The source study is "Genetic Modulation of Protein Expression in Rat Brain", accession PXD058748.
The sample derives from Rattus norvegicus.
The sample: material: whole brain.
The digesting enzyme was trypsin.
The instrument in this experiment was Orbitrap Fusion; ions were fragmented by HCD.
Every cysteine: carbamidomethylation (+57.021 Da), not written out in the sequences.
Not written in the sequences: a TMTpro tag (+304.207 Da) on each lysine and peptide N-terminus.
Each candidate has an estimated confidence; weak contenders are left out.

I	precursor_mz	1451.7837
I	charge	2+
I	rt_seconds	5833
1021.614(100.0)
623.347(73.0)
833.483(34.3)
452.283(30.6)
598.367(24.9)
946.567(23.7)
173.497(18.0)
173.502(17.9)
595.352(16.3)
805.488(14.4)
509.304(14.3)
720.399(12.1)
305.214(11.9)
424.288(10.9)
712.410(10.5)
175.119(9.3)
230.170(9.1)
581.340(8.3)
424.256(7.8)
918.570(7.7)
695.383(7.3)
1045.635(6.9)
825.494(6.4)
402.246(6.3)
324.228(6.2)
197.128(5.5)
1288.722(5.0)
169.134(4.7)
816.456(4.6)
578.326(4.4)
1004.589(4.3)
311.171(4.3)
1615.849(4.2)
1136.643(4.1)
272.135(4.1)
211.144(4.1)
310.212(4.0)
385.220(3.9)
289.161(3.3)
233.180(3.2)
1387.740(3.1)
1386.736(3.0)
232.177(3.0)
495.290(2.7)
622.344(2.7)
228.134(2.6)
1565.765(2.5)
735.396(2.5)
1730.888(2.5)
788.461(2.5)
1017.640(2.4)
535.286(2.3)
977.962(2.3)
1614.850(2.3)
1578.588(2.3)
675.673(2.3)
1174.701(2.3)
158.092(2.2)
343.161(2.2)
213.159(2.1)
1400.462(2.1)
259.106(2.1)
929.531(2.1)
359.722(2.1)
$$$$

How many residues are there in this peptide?
Number of residues: 23.

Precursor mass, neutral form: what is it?
With 1.00728 as the proton mass, (m/z − 1.00728) × 2 = 2901.553 Da.

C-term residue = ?
Arginine (R)

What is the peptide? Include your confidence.
FGNPLLVQDVESYDPVLNPVLNR - 0.99

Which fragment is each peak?
y1: 175.119
y2: 289.161
y3: 402.246
y5: 598.367
y6: 712.410
y7: 825.494
y9: 1021.614
y10: 1136.643
y12: 1386.736
y14: 1614.850
b1: 452.283
b2: 509.304
b3: 623.347
b4: 720.399
b5: 833.483
b6: 946.567
b7: 1045.635
b9: 1288.722
y1-17: 158.092
y2-17: 272.135
y3-17: 385.220
y5-17: 581.340
y6-17: 695.383
y9-17: 1004.589
b5-17: 816.456
a1: 424.288
a3: 595.352
a5: 805.488
a6: 918.570
a7: 1017.640
int. PV-28: 169.134
int. PV: 197.128
int. PL: 211.144
int. LV: 213.159
int. VQ: 228.134
int. PVL: 310.212
int. NPV: 311.171
int. PLL: 324.228
int. VQD: 343.161
int. PVLN: 424.256
intact tag: 305.214
y12 13C: 1387.740
y14 13C: 1615.849

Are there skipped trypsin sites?
No missed cleavages.

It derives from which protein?
Cytoplasmic dynein 1 heavy chain 1 (Dync1h1, P38650), residues 3627 to 3649 (not unique: other genes encoding it, 1).